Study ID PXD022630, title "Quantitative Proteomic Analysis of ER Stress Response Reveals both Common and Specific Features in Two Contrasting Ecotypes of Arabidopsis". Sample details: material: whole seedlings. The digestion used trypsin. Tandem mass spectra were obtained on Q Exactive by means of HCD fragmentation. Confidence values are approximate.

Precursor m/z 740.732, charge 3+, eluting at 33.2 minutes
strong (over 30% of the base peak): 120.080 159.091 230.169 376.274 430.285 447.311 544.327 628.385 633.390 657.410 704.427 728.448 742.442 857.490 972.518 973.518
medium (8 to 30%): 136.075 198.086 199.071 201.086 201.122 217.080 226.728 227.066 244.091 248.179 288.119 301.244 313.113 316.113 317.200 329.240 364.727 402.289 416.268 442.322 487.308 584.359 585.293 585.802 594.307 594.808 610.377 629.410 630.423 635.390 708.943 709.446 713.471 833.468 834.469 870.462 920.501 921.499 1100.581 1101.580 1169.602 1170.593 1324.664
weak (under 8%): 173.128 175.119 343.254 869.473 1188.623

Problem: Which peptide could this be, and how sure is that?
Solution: (+229.16)-VSAGLAEN(+0.98)QSLSEAWAK(+229.16) (98%)

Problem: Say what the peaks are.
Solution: imm. W (159.091); internal-SL-CO (173.128); internal-SE-H2O (199.071); internal-AE (201.086); internal-SL (201.122); internal-SE (217.080); tag ion (230.169); internal-N(+0.98)Q (244.091); internal-SEA (288.119); a1+ (301.244); internal-AEN(+0.98) (316.113); y3++ (317.200); b1+ (329.240); y1+ (376.274); b2+ (416.268); y2-NH3+ (430.285); y2+ (447.311); b3+ (487.308); b4+ (544.327); a5+ (629.410); a5+ 13C (630.423); y3+ (633.390); b5+ (657.410); y4+ (704.427); b6+ (728.448); y5+ (833.468); y5+ 13C (834.469); b7+ (857.490); y6+ (920.501); y6+ 13C (921.499); b8+ (972.518); b8+ 13C (973.518); b9+ (1100.581); b9+ 13C (1101.580); b10-H2O+ (1169.602); b10-H2O+ 13C (1170.593)

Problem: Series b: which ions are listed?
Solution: b1, b2, b3, b4, b5, b6, b7, b8 and b9.

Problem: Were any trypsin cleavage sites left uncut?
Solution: None present.

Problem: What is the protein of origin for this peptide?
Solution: Photosystem II CP47 reaction center protein (psbB, P56777), residues 288 to 304.